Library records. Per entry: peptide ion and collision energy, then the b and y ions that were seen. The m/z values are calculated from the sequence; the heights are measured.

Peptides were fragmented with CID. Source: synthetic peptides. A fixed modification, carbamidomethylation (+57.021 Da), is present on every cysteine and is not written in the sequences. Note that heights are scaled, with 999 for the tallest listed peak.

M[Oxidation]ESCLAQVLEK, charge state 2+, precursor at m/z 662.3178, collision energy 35
276.16/210 = y2
277.09/460 = b2
308.69/10 = y5(2+)
364.12/150 = b3
389.24/599 = y3
480.76/100 = y8(2+)
488.31/529 = y4
524.15/190 = b4
588.80/80 = y10(2+)
616.37/729 = y5
637.23/320 = b5
687.40/929 = y6
708.27/220 = b6
800.49/440 = y7
836.33/190 = b7
935.40/350 = b8
960.52/629 = y8
1047.55/909 = y9
1048.48/999 = b9
1176.59/60 = y10
1177.52/320 = b10

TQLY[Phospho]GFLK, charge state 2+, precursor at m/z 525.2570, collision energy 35
230.11/330 = b2
260.20/10 = y2
343.20/70 = b3
464.29/50 = y4
474.73/50 = y7(2+)
586.23/30 = b4
707.32/290 = y5
790.32/10 = b6
820.40/999 = y6
903.40/40 = b7

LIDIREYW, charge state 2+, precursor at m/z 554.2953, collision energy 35
205.10/240 = y1
227.18/230 = b2
342.20/100 = b3
368.16/80 = y2
441.21/20 = y6(2+)
452.25/160 = b7(2+)
455.29/40 = b4
497.20/60 = y3
611.39/40 = b5
653.30/110 = y4
740.43/90 = b6
766.39/110 = y5
881.42/999 = y6
903.49/480 = b7
994.50/20 = y7

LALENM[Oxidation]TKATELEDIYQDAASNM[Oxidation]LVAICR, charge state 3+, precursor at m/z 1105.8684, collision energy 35
335.15/120 = y2
448.23/150 = y3
519.27/529 = y4
609.81/10 = b11(2+)
618.34/130 = y5
731.42/80 = y6
732.85/40 = y13(2+)
788.38/50 = b14(2+)
789.38/30 = b7
814.38/50 = y14(2+)
844.92/30 = b15(2+)
870.92/10 = y15(2+)
878.46/70 = y7
917.48/50 = b8
926.46/50 = b16(2+)
928.44/20 = y16(2+)
988.51/40 = b9
990.49/60 = b17(2+)
992.50/190 = y8
1048.00/130 = b18(2+)
1049.50/20 = y18(2+)
1079.53/430 = y9
1083.52/120 = b19(2+)
1089.56/40 = b10
1119.04/10 = b20(2+)
1150.57/210 = y10
1162.55/60 = b21(2+)
1200.06/20 = y21(2+)
1218.60/50 = b11
1219.57/70 = b22(2+)
1221.61/100 = y11
1293.09/120 = b23(2+)
1314.64/20 = y23(2+)
1331.69/40 = b12
1336.63/110 = y12
1349.63/160 = b24(2+)
1399.17/999 = b25(2+)
1434.69/390 = b26(2+)
1445.18/10 = y25(2+)
1460.73/60 = b13
1464.69/70 = y13
1491.23/589 = b27(2+)
1571.24/80 = b28(2+)
1575.76/40 = b14
1627.76/50 = y14
1688.84/90 = b15
1851.90/20 = b16
1979.96/10 = b17

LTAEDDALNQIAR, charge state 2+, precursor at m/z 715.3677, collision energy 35
215.14/30 = b2
246.16/220 = y2
286.18/20 = b3
359.24/260 = y3
415.22/110 = b4
487.30/310 = y4
508.26/20 = y9(2+)
530.25/140 = b5
572.78/30 = y10(2+)
601.34/999 = y5
608.30/529 = y11(2+)
645.27/130 = b6
658.83/120 = y12(2+)
785.46/380 = y7
829.39/240 = b8
900.49/380 = y8
943.44/90 = b9
1015.52/579 = y9
1071.50/160 = b10
1144.56/230 = y10
1184.58/190 = b11
1215.60/310 = y11
1255.62/140 = b12
1316.64/20 = y12

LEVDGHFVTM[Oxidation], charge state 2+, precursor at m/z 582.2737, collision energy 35
166.05/50 = y1
243.13/440 = b2
267.10/599 = y2
342.20/70 = b3
366.17/30 = y3
457.23/70 = b4
461.21/230 = y8(2+)
499.75/20 = b9(2+)
513.24/100 = y4
514.25/20 = b5
525.73/40 = y9(2+)
650.30/20 = y5
651.31/110 = b6
707.32/140 = y6
798.38/80 = b7
822.35/340 = y7
897.45/999 = b8
921.41/809 = y8
998.49/410 = b9
1050.46/30 = y9

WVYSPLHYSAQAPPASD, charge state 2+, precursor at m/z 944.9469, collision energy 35
389.17/60 = y4
486.22/929 = y5
536.25/20 = b4
557.26/150 = y6
567.27/10 = b9(2+)
677.33/20 = y13(2+)
685.32/30 = y7
702.34/20 = b12(2+)
750.87/40 = b13(2+)
756.35/30 = y8
799.39/70 = b14(2+)
802.37/20 = y15(2+)
834.91/270 = b15(2+)
843.38/20 = y9
851.91/20 = y16(2+)
878.43/290 = b16(2+)
883.45/40 = b7
1006.45/20 = y10
1046.51/30 = b8
1133.54/40 = b9
1143.51/20 = y11
1204.58/60 = b10
1332.64/190 = b11
1353.64/110 = y13
1403.67/999 = b12
1500.73/30 = b13

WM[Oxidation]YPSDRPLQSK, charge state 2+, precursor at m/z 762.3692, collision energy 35
334.12/261 = b2
497.19/217 = b3
514.28/43 = y9(2+)
572.34/174 = y5
595.81/521 = y10(2+)
645.80/87 = b10(2+)
669.33/174 = y11(2+)
689.32/130 = b11(2+)
728.44/782 = y6
796.30/217 = b6
930.50/87 = y8
952.40/130 = b7
1027.55/999 = y9
1162.54/87 = b9
1190.62/608 = y10
1290.59/130 = b10

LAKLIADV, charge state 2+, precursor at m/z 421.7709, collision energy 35
185.13/340 = b2
233.11/430 = y2
304.15/430 = y3
313.22/80 = b3
363.23/789 = b7(2+)
365.23/50 = y7(2+)
426.31/50 = b4
530.32/140 = y5
539.39/849 = b5
610.43/619 = b6
658.41/989 = y6
725.46/999 = b7
729.45/230 = y7

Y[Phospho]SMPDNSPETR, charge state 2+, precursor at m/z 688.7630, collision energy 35
276.17/30 = y2
331.07/80 = b2
458.21/120 = y8(2+)
462.11/50 = b3
502.26/190 = y4
523.73/270 = y9(2+)
589.29/120 = y5
674.19/20 = b5
703.34/40 = y6
788.23/50 = b6
818.36/30 = y7
875.26/70 = b7
915.42/999 = y8
1046.46/20 = y9
1101.36/20 = b9
1133.49/20 = y10
1202.41/10 = b10

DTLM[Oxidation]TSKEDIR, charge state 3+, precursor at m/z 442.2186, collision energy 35
217.08/110 = b2
288.20/200 = y2
330.69/10 = y5(2+)
374.20/20 = y6(2+)
397.19/20 = b7(2+)
403.23/20 = y3
424.73/200 = y7(2+)
498.24/200 = y8(2+)
519.23/80 = b9(2+)
532.27/40 = y4
554.79/999 = y9(2+)
605.31/10 = y10(2+)

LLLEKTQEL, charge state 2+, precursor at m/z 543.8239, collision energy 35
227.18/390 = b2
261.14/30 = y2
340.26/80 = b3
389.20/10 = y3
430.74/250 = y7(2+)
469.30/160 = b4
478.28/220 = b8(2+)
487.28/60 = y8(2+)
490.25/40 = y4
597.40/30 = b5
618.35/140 = y5
698.44/30 = b6
747.39/290 = y6
826.50/110 = b7
860.47/999 = y7
955.55/100 = b8
973.56/30 = y8

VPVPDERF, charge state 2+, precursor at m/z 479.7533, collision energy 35
166.09/30 = y1
197.13/280 = b2
296.20/180 = b3
322.19/20 = y2
332.16/140 = y5(2+)
381.69/140 = y6(2+)
397.21/50 = b7(2+)
430.22/390 = y7(2+)
451.23/240 = y3
508.28/90 = b5
566.26/30 = y4
637.32/30 = b6
663.31/999 = y5
762.38/160 = y6
793.42/10 = b7
859.43/40 = y7